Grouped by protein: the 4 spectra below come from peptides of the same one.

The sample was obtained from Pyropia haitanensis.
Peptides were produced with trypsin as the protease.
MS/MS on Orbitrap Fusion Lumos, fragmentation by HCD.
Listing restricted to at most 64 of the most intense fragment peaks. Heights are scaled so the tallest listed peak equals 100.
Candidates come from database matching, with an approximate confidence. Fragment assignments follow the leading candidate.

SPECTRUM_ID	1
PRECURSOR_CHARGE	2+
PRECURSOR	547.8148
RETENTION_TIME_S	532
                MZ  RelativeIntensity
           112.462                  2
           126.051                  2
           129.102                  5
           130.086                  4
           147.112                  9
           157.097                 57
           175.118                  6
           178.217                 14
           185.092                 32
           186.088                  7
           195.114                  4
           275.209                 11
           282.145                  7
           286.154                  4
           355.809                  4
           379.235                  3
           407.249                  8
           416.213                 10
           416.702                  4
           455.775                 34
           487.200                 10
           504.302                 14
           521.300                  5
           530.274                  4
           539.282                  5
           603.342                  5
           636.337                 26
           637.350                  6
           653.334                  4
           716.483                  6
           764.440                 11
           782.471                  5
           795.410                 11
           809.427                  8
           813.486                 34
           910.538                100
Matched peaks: {"y1": 147.112, "y2": 275.209, "y6": 603.342, "y8": 813.486, "y8 2+": 407.249, "y9": 910.538, "y9 2+": 455.775, "y10 2+": 504.302, "b2": 185.092, "b3": 282.145, "y1-H2O": 129.102, "y1-NH3": 130.086, "a2": 157.097, "int PP": 195.114, "int PPIA": 379.235, "int PIAAAD": 539.282}
Candidates, best first:
- SPPPIAAADKK | almost certain, 99%

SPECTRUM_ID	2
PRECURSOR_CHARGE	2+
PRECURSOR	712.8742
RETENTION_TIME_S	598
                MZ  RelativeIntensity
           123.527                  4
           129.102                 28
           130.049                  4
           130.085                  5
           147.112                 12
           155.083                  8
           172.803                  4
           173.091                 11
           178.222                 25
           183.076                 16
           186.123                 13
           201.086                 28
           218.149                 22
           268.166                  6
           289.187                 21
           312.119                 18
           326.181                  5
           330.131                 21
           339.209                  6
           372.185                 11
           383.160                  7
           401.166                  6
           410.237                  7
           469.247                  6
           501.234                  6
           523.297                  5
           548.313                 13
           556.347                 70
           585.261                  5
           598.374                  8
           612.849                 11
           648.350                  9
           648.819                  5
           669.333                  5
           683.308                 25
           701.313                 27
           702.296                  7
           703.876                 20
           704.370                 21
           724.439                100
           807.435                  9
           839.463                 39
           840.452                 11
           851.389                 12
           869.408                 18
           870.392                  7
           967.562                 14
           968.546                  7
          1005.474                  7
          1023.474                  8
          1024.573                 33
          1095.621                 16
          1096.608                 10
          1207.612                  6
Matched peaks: {"y1": 147.112, "y2": 218.149, "y3": 289.187, "y6": 556.347, "y8": 724.439, "y9": 839.463, "y10": 967.562, "y11": 1024.573, "y12": 1095.621, "y12 2+": 548.313, "y14 2+": 648.350, "b2": 201.086, "b3": 330.131, "b4": 401.166, "b7": 701.313, "b9": 869.408, "b11": 1023.474, "b13": 1207.612, "y1-H2O": 129.102, "y1-NH3": 130.085, "b2-H2O": 183.076, "b3-H2O": 312.119, "b4-H2O": 383.160, "b7-H2O": 683.308, "b9-H2O": 851.389, "b11-H2O": 1005.474, "a2": 173.091, "precursor-H2O 2+": 703.876, "precursor-NH3 2+": 704.370, "int PG": 155.083, "int GK": 186.123, "int PGL": 268.166, "int PGLAA": 410.237}
Candidates, best first:
- EAEAGKDPAPGLAAK | almost certain, 99%

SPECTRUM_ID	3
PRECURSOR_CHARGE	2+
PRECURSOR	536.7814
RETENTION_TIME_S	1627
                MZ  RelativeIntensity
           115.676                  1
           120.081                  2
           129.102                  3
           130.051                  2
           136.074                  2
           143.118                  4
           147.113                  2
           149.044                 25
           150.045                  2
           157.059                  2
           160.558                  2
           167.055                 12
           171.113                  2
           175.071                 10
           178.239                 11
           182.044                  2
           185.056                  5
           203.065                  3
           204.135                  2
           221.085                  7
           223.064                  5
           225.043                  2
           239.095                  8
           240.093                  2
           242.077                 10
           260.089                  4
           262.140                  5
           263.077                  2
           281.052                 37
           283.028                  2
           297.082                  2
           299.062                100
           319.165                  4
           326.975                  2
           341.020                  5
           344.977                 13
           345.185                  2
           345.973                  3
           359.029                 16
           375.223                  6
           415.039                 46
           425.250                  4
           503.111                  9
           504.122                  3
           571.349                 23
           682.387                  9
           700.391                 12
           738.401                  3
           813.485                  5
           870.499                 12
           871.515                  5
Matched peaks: {"y1": 147.113, "y2": 262.140, "y3": 375.223, "y5": 571.349, "y6": 700.391, "y7": 813.485, "y8": 870.499, "b2": 203.065, "b3": 260.089, "y1-H2O": 129.102, "y6-H2O": 682.387, "b2-H2O": 185.056, "b3-H2O": 242.077, "a2": 175.071}
Candidates, best first:
- DSGLEPVLDK | almost certain, 99%

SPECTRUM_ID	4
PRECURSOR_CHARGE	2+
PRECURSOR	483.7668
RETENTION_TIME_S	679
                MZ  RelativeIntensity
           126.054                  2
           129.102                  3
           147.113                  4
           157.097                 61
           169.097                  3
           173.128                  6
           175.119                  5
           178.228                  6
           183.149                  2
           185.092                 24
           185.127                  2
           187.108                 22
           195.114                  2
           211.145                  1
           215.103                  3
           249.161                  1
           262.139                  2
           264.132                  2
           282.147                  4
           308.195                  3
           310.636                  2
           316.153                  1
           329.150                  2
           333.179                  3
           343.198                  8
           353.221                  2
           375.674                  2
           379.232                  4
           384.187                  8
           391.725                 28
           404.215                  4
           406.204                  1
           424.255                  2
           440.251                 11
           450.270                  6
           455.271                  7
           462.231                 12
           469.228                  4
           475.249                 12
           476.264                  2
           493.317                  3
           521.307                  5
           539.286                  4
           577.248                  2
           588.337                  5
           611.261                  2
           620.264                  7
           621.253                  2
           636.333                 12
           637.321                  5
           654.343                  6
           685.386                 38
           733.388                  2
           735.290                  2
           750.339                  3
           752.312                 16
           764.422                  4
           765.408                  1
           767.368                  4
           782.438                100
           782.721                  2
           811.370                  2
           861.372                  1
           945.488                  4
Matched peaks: {"y1": 147.113, "y2": 262.139, "y3": 333.179, "y4": 404.215, "y5": 475.249, "y6": 588.337, "y7": 685.386, "y7 2+": 343.198, "y8": 782.438, "y8 2+": 391.725, "y9 2+": 440.251, "b2": 185.092, "b3": 282.147, "y1-H2O": 129.102, "y3-NH3": 316.153, "y8-H2O": 764.422, "y8-NH3": 765.408, "b3-H2O": 264.132, "a2": 157.097, "int PI-CO": 183.149, "int IA": 185.127, "int PP": 195.114, "int PI": 211.145, "int PPI": 308.195, "int PIAA": 353.221, "int PPIA": 379.232, "int PIAAA": 424.255, "int PPIAA": 450.270, "int PPIAAA": 521.307, "int PIAAAD": 539.286}
Candidates, best first:
- SPPPIAAADK | almost certain, 99%

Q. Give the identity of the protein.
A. Uncharacterized protein (I4F81_000294, A0ACC3BIS3, Pyropia yezoensis).

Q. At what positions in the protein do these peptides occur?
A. SPPPIAAADK (269-278), SPPPIAAADKK (269-279), EAEAGKDPAPGLAAK (522-536), DSGLEPVLDK (557-566).

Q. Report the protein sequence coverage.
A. They cover 5% of the protein, 36 of its 655 residues.